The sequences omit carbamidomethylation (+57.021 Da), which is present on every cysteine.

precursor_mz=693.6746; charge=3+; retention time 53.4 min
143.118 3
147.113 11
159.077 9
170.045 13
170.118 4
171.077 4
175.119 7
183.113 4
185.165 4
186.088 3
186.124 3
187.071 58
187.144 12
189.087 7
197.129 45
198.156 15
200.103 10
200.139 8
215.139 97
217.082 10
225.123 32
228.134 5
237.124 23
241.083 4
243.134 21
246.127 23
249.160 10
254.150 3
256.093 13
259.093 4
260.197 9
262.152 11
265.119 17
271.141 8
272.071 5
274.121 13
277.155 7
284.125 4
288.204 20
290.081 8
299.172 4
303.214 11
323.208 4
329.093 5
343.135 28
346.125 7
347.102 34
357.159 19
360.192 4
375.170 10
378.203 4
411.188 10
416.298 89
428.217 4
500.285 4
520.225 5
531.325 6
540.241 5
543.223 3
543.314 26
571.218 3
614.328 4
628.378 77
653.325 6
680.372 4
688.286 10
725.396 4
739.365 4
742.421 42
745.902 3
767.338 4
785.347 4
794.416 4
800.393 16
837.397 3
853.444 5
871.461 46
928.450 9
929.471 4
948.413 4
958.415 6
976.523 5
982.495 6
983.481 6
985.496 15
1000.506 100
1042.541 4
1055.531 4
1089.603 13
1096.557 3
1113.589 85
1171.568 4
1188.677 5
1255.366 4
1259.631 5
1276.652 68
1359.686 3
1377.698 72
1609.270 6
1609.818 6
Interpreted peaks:
y1 147.113
internal-GE-CO 159.077
internal-GE 187.071
y3-NH3++ 200.139
a2 215.139
b2-H2O 225.123
internal-TY-CO 237.124
internal-EE-H2O 241.083
b2 243.134
internal-CL-CO 246.127
internal-YL-CO 249.160
internal-EE 259.093
internal-TY 265.119
internal-EC-H2O 272.071
internal-CL 274.121
internal-YL 277.155
internal-EC 290.081
y2 303.214
internal-GEC-H2O 329.093
internal-GEC 347.102
internal-CLT-H2O 357.159
internal-LTY-H2O 360.192
internal-CLT 375.170
internal-LTY 378.203
b4-H2O 411.188
y3 416.298
y4 531.325
b5-H2O 571.218
y5 628.378
y6-NH3 725.396
y6 742.421
y12++ 745.902
b7-H2O 785.347
y7 871.461
b8-H2O 948.413
y8-H2O 982.495
y8-NH3 983.481
y8 1000.506
y9-NH3 1096.557
y9 1113.589
y10-NH3 1259.631
y10 1276.652
y11-H2O 1359.686
y11 1377.698
ID: ELGECLTYLEENPDIRK (almost certain, 99%)
Molecular formula: C89H143N23O32S | Precursor mass error: +1.4 ppm | Matched intensity: 70% | Bond coverage: 13 of 16 | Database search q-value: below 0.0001 | Taxon: Schistosoma mansoni

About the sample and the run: Organism of origin: Schistosoma mansoni. Experimental condition: material: esophageal fragment; time: adult, 45 days after mouse infection. The protease used was trypsin.